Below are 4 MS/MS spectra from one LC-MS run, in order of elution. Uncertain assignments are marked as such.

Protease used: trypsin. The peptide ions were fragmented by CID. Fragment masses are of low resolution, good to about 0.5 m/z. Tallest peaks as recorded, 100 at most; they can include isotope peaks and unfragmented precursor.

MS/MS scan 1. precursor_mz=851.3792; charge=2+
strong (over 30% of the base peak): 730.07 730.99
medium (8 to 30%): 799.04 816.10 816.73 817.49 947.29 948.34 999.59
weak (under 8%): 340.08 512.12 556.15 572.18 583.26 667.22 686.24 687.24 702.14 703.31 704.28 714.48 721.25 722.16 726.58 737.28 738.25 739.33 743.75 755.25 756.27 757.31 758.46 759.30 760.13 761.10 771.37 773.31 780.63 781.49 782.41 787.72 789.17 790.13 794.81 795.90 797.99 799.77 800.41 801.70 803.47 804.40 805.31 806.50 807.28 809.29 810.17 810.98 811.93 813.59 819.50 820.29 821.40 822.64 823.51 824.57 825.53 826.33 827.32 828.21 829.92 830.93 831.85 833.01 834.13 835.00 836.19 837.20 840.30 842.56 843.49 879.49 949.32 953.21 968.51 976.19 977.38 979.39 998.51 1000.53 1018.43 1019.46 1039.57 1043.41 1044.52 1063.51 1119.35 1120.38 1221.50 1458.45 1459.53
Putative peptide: [+57.0215]-GEPGGQTAPYDFYSR, 70%
Observed mass: 1700.744 Da
Annotated peaks: 730.07 y13++, 947.29 y7, 948.34 y7 isotope, 755.25 b8, 738.25 b8-NH3, 756.27 b8 isotope, 842.56 parent-H2O++, 1018.43 y8, 737.28 b8-H2O, 1019.46 y8 isotope, 739.33 b8-NH3 isotope

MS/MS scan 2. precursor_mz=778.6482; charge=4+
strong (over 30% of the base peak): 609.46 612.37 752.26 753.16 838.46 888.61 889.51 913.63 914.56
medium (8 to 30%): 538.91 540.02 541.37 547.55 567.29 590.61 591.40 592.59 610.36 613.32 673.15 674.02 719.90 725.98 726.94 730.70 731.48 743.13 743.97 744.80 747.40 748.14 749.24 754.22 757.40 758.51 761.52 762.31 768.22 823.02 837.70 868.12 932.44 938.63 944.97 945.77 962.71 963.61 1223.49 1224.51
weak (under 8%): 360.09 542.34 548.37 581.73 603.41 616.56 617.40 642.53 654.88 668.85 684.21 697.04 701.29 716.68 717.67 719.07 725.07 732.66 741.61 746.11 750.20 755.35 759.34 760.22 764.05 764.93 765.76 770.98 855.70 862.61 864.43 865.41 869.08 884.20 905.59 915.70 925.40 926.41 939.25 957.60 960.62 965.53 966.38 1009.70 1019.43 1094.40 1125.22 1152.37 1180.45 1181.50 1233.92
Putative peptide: [+57.0215]-LQVEHTVTEEITDVDLVHAQIHVSEGR, 35% / LQVEH[+57.0215]TVTEEITDVDLVHAQIHVSEGR, 20% / LQVE[+57.0215]HTVTEEITDVDLVHAQIHVSEGR, 5%
The peaks do not settle the modification site.
Observed mass: 3110.564 Da
Annotated peaks, taking the likeliest candidate: 888.61 y16++, 612.37 b10++, 938.63 y25+++, 747.40 b6-H2O, 944.97 y17++, 567.29 y10++, 1223.49 b10, 1224.51 b10 isotope, 1009.70 y18++, 864.43 b7, 684.21 y6, 965.53 b8, 925.40 y8

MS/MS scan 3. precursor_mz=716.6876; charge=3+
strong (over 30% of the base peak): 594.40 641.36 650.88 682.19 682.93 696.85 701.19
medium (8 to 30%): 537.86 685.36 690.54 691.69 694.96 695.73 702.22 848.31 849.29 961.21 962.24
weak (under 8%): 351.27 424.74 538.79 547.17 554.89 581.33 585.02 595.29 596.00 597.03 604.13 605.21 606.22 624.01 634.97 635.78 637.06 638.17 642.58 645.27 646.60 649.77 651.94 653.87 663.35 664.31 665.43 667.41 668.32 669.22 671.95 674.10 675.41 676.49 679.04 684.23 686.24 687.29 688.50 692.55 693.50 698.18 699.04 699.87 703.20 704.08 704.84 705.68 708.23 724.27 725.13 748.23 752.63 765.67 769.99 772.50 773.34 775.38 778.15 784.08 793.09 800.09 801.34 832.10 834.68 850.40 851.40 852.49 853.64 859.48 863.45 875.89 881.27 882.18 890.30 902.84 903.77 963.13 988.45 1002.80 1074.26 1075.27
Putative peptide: GSSHQVEYE[+57.0215]ILFPGC[+57.0215]VLR, 40% / [+57.0215]-GSSHQVEYEILFPGC[+57.0215]VLR, 25% / GSSH[+57.0215]QVEYEILFPGC[+57.0215]VLR, 5%
The peaks do not settle the modification site.
Observed mass: 2147.041 Da
Annotated peaks, taking the likeliest candidate: 650.88 b11++, 701.19 y6, 594.40 b10++, 702.22 y6 isotope, 961.21 y8, 848.31 y7, 849.29 y7 isotope, 962.24 y8 isotope, 537.86 y9++ or b9++, 724.27 b12++, 1074.26 b9, 547.17 y4, 604.13 y5, 1075.27 b9 isotope

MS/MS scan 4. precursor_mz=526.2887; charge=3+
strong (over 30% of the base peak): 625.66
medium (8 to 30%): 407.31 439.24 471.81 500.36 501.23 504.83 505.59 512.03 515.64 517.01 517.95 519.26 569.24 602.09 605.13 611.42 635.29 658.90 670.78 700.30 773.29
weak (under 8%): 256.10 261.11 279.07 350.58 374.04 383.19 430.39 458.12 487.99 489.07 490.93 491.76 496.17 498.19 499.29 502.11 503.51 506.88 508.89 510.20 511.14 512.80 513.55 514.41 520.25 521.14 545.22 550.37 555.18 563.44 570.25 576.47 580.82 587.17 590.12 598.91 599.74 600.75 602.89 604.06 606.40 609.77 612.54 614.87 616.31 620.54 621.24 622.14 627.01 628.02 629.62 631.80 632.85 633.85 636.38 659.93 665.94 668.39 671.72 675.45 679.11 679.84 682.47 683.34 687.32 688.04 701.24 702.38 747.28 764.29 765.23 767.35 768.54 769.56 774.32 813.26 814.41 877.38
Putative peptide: [+57.0215]-RELLMLENFIGGK, 60% / RE[+57.0215]LLMLENFIGGK, 5%
The peaks do not settle the modification site.
Observed mass: 1575.844 Da
Annotated peaks, taking the likeliest candidate: 700.30 b5, 407.31 b6++, 471.81 b7++, 635.29 y6, 504.83 y9++, 439.24 y8++ or b3-NH3, 569.24 b4, 658.90 b10++, 602.09 b9++, 764.29 y7, 701.24 b5 isotope, 765.23 y7 isotope, 636.38 y6 isotope, 877.38 y8